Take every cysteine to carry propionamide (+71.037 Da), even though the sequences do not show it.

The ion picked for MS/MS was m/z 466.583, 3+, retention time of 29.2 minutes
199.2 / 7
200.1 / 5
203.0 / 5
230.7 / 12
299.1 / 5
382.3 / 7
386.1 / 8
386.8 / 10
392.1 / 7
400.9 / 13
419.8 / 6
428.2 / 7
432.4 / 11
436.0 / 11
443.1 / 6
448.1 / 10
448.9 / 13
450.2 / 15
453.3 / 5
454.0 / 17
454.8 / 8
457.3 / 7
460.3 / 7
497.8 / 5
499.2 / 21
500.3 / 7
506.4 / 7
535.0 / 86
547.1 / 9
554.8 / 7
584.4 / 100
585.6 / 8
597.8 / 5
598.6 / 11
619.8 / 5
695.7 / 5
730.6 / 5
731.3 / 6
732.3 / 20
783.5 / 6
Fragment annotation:
386.1 y4
499.2 y5 +L
783.5 y8 +GQV
535.0 y10++ +ER
584.4 y11++ +V
400.9 b7++
450.2 b8++ +V
203.0 a2
500.3 y5 13C
Top candidate: DDVERGQVLAAPK (99%)
Formula: C59H100N18O21; Intensity explained: 51%; Backbone bonds with an ion: 6 of 12; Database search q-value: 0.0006; Taxon: Desulfovibrio falkowii; Order not shown by the fragments: E4-R5, G6-Q7, A10-K13

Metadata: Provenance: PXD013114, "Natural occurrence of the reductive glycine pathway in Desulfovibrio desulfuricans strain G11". The specimen is from Desulfovibrio falkowii. Tests whether Desulfovibrio desulfuricans strain G11 fixes CO2 through the reductive glycine pathway. Label-free proteomes of cells grown autotrophically (H2/CO2/sulphate) were compared with cells grown heterotrophically with added acetate (acetate/H2/CO2/sulphate), in biological replicates; only two heterotrophic runs are in this set. Proteins were proteolysed with trypsin. Tandem mass spectra were obtained on LTQ Orbitrap by means of CID fragmentation. Fragment masses are of low resolution, good to about 0.5 m/z.